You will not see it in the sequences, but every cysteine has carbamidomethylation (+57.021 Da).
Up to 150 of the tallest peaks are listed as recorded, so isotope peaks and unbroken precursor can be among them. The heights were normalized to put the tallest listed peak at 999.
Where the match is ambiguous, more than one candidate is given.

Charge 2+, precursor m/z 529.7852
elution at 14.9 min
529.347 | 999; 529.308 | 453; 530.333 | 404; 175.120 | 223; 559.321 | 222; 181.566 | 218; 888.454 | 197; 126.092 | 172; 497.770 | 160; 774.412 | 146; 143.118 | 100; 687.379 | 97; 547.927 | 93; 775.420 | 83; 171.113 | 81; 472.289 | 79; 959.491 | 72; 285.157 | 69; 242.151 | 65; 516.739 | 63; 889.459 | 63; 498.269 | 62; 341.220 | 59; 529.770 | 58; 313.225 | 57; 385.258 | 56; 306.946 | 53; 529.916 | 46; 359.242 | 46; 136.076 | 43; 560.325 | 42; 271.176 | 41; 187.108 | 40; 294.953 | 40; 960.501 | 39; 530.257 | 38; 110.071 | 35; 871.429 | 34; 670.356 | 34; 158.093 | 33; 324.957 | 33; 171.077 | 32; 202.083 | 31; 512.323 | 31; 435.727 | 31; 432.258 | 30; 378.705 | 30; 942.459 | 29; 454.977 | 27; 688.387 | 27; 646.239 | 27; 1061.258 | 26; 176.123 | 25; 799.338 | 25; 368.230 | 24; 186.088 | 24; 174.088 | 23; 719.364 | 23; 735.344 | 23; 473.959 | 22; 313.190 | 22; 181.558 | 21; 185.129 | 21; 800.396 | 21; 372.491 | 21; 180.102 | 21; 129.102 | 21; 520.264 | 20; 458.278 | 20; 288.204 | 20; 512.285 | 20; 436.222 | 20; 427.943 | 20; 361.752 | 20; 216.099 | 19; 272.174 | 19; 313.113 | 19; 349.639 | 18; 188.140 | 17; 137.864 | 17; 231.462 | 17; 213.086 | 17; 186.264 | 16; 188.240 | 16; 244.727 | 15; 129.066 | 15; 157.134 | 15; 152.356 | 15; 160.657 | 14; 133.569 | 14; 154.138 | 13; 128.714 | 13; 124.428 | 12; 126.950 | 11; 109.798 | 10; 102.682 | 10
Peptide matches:
1. VANSQSSPLR [99%]
Monoisotopic mass: 1057.5516 Da | Error: +4.0 ppm | Intensity explained: 33% | Bonds covered: 9 of 9 | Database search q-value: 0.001 | Protein's organism: Saccharomyces cerevisiae | Precursor neutral mass: 1057.556 Da | Cleavage: one end was not made by the enzyme
Annotation: a2 at 143.118, y1-NH3 at 158.093, b2 at 171.113, int. NS-CO at 174.088, y1 at 175.120, y1 isotope at 176.123, int. AN at 186.088, int. NS at 202.083, int. SQ at 216.099, y2-NH3 at 271.176, b3 at 285.157, y2 at 288.204, y3-NH3 at 368.230, y7-H2O 2+ at 378.705, y3 at 385.258, y8-H2O 2+ at 435.727, y8-NH3 2+ at 436.222, y4 at 472.289, y5 at 559.321, y5 isotope at 560.325, y6-NH3 at 670.356, y6 at 687.379, y6 isotope at 688.387, y7 at 774.412, y7 isotope at 775.420, y8-NH3 at 871.429, y8 at 888.454, y8 isotope at 889.459, y9-NH3 at 942.459, y9 at 959.491, y9 isotope at 960.501

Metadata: Organism(s): Saccharomyces cerevisiae. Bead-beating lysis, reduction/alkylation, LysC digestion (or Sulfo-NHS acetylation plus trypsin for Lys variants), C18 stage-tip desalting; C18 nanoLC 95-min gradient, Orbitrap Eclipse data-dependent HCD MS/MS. Sample details: material: cells; medium: medium lacking leucine and uracil. The peptides come from proteins digested with trypsin. Instrument used: Orbitrap Eclipse. Fragmentation used: HCD.